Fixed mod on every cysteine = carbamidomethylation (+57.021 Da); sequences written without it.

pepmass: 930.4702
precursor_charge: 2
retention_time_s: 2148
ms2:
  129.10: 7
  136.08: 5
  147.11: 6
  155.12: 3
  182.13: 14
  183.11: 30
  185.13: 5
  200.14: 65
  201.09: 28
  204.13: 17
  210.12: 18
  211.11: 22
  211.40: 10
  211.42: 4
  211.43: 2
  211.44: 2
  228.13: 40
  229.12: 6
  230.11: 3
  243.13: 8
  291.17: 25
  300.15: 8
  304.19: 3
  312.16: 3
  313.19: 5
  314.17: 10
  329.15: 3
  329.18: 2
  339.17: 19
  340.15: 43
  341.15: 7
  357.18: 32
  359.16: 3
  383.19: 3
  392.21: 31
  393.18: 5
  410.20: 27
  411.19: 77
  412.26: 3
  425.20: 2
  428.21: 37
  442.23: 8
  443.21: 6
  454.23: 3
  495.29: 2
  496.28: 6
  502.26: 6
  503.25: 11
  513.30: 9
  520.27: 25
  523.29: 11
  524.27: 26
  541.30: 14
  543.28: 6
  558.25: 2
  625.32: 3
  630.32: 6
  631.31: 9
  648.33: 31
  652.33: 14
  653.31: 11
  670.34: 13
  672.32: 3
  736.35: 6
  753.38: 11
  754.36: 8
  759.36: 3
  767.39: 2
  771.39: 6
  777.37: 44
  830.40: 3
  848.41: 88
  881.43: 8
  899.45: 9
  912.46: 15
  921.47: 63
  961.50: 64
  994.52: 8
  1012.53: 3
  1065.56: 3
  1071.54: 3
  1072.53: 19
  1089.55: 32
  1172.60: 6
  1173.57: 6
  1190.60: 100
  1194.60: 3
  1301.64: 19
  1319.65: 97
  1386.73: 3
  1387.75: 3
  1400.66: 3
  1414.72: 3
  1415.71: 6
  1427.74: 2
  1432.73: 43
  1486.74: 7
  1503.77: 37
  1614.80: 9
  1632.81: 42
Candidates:
1. QVEALETQLAEQQTSGK (prob. 0.99)
Modified residues: none
Error: -0.7 ppm
Intensity explained: 91%
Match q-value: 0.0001
Protein: Chaperone protein ClpB 2 (clpB2, P74361)
Protein positions: 514-530
Organism: Synechocystis sp.
Observed mass: 1858.926 Da
Stretches of unproven order: Q1-V2
Fragment ions:
129.10	y1-H2O
147.11	y1
185.13	internal AL
200.14	a2
201.09	internal EA
204.13	y2
210.12	b2-H2O
211.11	b2-NH3
228.13	b2
229.12	internal VE
230.11	internal TQ
243.13	internal LE
291.17	y3
300.15	internal VEA
313.19	internal QLA
314.17	internal EAL
329.15	internal AEQ
329.18	a3
339.17	b3-H2O
340.15	b3-NH3
357.18	b3
359.16	internal ETQ
392.21	y4
410.20	b4-H2O
411.19	b4-NH3
428.21	b4
442.23	internal QLAE
443.21	internal EALE
502.26	y5-H2O
503.25	y5-NH3
513.30	a5
520.27	y5
523.29	b5-H2O
524.27	b5-NH3
541.30	b5
630.32	y6-H2O
631.31	y6-NH3
648.33	y6
652.33	b6-H2O
653.31	b6-NH3
670.34	b6
753.38	b7-H2O
754.36	b7-NH3
759.36	y7-H2O
771.39	b7
777.37	y7
830.40	y8-H2O
848.41	y8
881.43	b8-H2O
899.45	b8
921.47	parent-H2O(2+)
961.50	y9
994.52	b9-H2O
1012.53	b9
1065.56	b10-H2O
1071.54	y10-H2O
1072.53	y10-NH3
1089.55	y10
1172.60	y11-H2O
1173.57	y11-NH3
1190.60	y11
1194.60	b11-H2O
1301.64	y12-H2O
1319.65	y12
1414.72	y13-H2O
1415.71	y13-NH3
1432.73	y13
1486.74	y14-NH3
1503.77	y14
1614.80	y15-H2O
1632.81	y15

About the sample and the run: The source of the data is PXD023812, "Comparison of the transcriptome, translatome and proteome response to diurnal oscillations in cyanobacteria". Sample origin: Synechocystis sp. PCC 6803 substr. GT-I. Experimental condition: strain: PCC 6803 substrain GT-I; material: cells; medium: BG-11; setting: turbidostat photobioreactor, artificial day-night light regime, 7% CO2. Digestion protease: trypsin. Instrument: Q Exactive HF (fragmentation by HCD).